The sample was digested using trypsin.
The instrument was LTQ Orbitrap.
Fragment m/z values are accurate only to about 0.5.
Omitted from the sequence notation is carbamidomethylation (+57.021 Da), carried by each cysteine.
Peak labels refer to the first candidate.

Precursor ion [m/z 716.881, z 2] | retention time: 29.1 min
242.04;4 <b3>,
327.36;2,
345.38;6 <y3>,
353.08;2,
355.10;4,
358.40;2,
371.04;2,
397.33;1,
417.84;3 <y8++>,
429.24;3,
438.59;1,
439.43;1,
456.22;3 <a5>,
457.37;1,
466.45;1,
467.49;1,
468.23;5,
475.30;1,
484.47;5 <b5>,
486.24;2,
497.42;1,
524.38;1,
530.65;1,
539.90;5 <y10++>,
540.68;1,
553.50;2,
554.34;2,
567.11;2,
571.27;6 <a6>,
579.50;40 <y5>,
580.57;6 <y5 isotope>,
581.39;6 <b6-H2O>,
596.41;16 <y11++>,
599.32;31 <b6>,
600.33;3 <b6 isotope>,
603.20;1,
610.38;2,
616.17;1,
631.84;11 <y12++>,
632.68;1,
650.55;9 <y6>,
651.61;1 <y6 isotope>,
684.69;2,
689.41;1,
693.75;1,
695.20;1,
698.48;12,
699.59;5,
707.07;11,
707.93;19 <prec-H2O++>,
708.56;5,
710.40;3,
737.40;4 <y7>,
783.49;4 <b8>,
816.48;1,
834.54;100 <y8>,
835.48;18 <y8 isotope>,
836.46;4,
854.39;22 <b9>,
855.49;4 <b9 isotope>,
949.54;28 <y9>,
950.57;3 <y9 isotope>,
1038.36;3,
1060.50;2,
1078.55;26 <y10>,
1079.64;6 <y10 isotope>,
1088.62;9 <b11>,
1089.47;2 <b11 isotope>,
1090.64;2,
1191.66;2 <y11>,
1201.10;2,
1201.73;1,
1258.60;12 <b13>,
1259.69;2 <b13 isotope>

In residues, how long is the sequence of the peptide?
It contains 14 residues.

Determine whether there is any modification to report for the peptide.
No.

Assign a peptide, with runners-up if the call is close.
GLAIEDPSAPHGLR (prob. 99%)

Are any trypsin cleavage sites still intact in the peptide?
It has none.

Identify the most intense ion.
Peak at m/z 834.54, assigned y8: the last 8 residues (PSAPHGLR), charge 1+.

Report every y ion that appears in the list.
y3, y5, y6, y7, y8, y9, y10, y11 and y12.